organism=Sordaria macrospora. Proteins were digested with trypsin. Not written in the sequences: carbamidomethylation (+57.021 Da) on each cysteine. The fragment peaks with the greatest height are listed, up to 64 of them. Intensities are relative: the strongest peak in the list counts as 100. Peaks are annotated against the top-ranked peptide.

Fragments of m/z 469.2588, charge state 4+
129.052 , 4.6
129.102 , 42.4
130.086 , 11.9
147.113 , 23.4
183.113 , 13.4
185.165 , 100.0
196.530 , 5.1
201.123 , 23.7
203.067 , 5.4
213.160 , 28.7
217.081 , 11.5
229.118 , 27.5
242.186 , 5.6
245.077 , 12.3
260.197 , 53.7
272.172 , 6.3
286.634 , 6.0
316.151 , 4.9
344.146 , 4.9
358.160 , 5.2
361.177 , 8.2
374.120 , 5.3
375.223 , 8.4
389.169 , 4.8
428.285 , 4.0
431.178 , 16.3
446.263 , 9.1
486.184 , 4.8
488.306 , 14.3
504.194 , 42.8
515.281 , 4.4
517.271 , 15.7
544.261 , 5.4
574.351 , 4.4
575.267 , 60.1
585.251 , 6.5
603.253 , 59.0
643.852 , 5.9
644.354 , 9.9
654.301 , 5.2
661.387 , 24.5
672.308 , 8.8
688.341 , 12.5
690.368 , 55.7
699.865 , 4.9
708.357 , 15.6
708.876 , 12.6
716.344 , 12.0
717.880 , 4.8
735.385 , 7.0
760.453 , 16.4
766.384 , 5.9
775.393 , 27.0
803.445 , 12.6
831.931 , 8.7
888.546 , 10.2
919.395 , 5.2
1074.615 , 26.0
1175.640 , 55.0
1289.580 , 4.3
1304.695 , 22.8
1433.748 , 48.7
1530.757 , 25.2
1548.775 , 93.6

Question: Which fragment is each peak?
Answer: 147.113 y1, 260.197 y2, 446.263 y4, 574.351 y5, 661.387 y6, 760.453 y7, 888.546 y8, 1074.615 y10, 1304.695 y12, 1433.748 y13, 1548.775 y14, 213.160 b2, 129.102 y1-H2O, 130.086 y1-NH3, 242.186 y2-H2O, 643.852 y12-H2O++, 1530.757 y14-H2O, 766.384 y14-NH3++, 185.165 a2, 201.123 internal LD-CO, 217.081 internal DE-CO, 229.118 internal LD, 245.077 internal DE, 358.160 internal LDE, 374.120 internal DEE

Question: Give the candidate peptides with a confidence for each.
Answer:
  LVLDEETGEKVSKGELK (prob. 99%)
Apparently also in the isolation window: GGHHDVLSDIDLK (3+, m/z 469.24): 375.223 y3, 389.169 b4, 488.306 y4, 504.194 b5, 690.368 y6, 716.344 b7, 803.445 y7